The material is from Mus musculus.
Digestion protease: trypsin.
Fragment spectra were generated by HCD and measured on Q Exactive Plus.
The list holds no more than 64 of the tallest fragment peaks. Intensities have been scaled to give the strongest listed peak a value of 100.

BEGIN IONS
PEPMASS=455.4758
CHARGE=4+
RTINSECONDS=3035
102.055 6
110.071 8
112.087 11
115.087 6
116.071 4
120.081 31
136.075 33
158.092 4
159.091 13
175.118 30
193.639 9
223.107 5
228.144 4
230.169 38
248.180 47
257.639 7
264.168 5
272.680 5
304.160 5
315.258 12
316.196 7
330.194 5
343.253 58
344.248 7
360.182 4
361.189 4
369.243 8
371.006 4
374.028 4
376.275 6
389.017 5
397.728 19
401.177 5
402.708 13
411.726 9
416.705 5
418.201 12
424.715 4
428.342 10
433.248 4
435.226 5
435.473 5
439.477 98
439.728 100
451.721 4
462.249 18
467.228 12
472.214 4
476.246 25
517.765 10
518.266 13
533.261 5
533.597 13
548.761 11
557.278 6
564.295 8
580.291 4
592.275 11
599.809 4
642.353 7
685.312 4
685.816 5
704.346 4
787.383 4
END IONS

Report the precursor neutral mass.
M = (m/z − 1.00728) × 4 = 1817.874 Da.

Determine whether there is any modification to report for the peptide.
Yes, the following: a TMT 6/10/11-plex tag on the N-terminus and oxidation on M6.

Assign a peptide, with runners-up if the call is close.
* (tmt)-RWSYEM(ox)FRNER, 99%

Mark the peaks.
y(1) (175.118) | y(2) (304.160) | y(3) (418.201) | y(5)(2+) (361.189) | b(1)(2+) (193.639) | b(3)(2+) (330.194) | b(4)(2+) (411.726) | b(5)(2+) (476.246) | y(1)-NH3 (158.092) | y(3)-NH3 (401.177) | y(4)-NH3 (557.278) | y(5)-NH3 (704.346) | b(3)-NH3 (642.353) | precursor-CH4SO(4+) (439.477) | immonium E (102.055) | immonium R-NH3 (112.087) | immonium F (120.081) | immonium Y (136.075) | immonium W (159.091) | tag ion (230.169) | precursor-CH4SO(4+) 13C (439.728)

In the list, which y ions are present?
y1, y2, y3 and y5.

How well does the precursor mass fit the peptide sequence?
The deviation from the calculated m/z of 455.4781 is -5.1 ppm.

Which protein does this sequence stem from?
Acetyl-CoA carboxylase 1 (Acaca, Q5SWU9), residues 138 to 148.

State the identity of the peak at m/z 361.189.
Peak m/z 361.189 -> y(5)(2+): the last 5 residues (FRNER), charge 2+.